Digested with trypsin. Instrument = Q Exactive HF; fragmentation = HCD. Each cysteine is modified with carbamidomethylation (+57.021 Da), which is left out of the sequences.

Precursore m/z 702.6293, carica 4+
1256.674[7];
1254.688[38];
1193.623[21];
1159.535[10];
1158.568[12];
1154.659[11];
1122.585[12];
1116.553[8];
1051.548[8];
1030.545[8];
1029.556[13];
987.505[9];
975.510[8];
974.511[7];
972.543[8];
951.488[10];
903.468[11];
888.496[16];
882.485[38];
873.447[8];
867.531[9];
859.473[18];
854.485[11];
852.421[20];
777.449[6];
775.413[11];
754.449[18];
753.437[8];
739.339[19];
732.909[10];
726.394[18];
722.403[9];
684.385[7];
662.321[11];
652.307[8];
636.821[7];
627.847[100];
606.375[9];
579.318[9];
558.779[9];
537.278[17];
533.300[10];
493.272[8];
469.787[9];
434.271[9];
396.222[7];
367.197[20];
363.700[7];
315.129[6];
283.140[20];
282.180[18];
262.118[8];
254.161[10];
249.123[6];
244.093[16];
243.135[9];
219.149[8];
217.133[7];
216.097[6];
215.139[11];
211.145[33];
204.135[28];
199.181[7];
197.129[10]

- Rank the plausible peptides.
  GVPRPVFEFNEAPLPGQIHELLYGK, 99%

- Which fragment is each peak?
  204.135 y2 | 282.180 internal APL | 283.140 internal PGQ | 315.129 internal NEA | 367.197 y3 | 396.222 internal LPGQ | 493.272 internal IHEL | 579.318 y10(2+) | 606.375 b6 | 627.847 y11(2+) | 636.821 b11(2+) | 662.321 internal PGQIHE | 684.385 y12(2+) | 722.403 y6 | 726.394 internal PRPVFE | 732.909 y13(2+) | 753.437 b7 | 854.485 a8 | 859.473 y7 | 882.485 b8 | 972.543 y8 | 1029.556 b9 | 1254.688 y11

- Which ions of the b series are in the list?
  b6, b7, b8, b9 and b11.

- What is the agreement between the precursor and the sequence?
  The deviation from the calculated m/z of 702.6274 is +2.7 ppm.

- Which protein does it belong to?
  RNA helicase (ddx-17, Q9XUW5, Caenorhabditis elegans), residues 124 to 148.

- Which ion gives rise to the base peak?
  The signal at m/z 627.847 is annotated y11(2+): the last 11 residues (PGQIHELLYGK), charge 2+.